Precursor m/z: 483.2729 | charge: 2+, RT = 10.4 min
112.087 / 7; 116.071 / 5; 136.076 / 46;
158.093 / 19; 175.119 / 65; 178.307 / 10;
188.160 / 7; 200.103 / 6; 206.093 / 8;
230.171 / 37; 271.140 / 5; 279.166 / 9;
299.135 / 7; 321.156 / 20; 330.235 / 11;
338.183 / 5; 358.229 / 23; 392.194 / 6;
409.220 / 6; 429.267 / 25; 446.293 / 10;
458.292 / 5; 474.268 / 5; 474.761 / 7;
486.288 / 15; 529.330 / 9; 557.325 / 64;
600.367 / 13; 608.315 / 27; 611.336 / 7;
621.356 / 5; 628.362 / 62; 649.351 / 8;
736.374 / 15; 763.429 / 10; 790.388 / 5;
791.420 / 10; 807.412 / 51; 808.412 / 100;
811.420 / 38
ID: (+229.16)-QAGAFSR (confidence 0.40); or (+229.16)-QAGFASR (confidence 0.35)
Two adjacent residues could be the other way round.
Measured neutral mass: 964.531 Da
Annotation, taking the likeliest candidate: imm(R-NH3) = 112.09, y1-NH3 = 158.09, y1 = 175.12, AGA internal = 200.10, tag ion = 230.17, a1 = 330.24, b1 = 358.23, y3-NH3 = 392.19, y3 = 409.22, b2 = 429.27, a3 = 458.29, parent-H2O 2+ = 474.27, parent-NH3 2+ = 474.76, b3 = 486.29, a4 = 529.33, b4 = 557.33, y6 = 608.32, a6 = 763.43, b6 = 791.42

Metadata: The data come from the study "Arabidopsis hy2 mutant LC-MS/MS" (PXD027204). Sample: Arabidopsis thaliana. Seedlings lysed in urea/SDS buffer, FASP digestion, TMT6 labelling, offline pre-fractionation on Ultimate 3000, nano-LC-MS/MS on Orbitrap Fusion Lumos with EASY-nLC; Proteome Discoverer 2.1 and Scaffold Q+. Sample conditions: strain: Col-4; material: seedlings; genotype: wild type; medium: half-strength Murashige and Skoog, 1% sucrose, agar; fraction: 5. Proteolytic enzyme: trypsin. Acquisition: HCD on Orbitrap Fusion Lumos.